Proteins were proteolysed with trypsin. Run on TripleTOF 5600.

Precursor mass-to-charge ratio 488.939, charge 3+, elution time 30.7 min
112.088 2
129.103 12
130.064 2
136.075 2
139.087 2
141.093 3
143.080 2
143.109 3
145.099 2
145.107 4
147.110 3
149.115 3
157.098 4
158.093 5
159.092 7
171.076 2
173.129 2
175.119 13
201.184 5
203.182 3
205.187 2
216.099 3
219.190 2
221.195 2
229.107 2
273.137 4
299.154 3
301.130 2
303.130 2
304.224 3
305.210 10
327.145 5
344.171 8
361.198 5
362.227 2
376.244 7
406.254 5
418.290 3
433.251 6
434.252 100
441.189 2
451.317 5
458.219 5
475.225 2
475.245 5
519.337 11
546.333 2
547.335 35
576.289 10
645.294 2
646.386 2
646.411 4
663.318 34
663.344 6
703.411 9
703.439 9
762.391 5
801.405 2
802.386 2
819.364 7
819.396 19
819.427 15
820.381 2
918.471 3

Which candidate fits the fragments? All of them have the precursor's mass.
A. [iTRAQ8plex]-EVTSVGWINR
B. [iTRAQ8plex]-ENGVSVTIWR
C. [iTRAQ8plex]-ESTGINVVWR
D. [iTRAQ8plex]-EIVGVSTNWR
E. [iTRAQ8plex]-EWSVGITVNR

It is D, [iTRAQ8plex]-EIVGVSTNWR. Looking at matched b and y ions, we get 2 for A, 3 for B, 3 for C, 12 for D and 2 for E.

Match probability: 0.99
Peak labels: 112.088 (imm(R-NH3)) | 129.103 (int. VG-CO) | 157.098 (int. VG) | 158.093 (y1-NH3) | 159.092 (imm(W)) | 175.119 (y1) | 216.099 (int. TN) | 273.137 (int. NW-CO) | 301.130 (int. NW) | 303.130 (int. STN) | 305.210 (intact tag) | 344.171 (y2-NH3) | 361.198 (y2) | 406.254 (a1) | 434.252 (b1) | 458.219 (y3-NH3) | 475.245 (y3) | 519.337 (a2) | 547.335 (b2) | 576.289 (y4) | 646.411 (b3) | 663.318 (y5) | 703.439 (b4) | 762.391 (y6) | 801.405 (y7-H2O) | 802.386 (y7-NH3) | 819.396 (y7) | 918.471 (y8)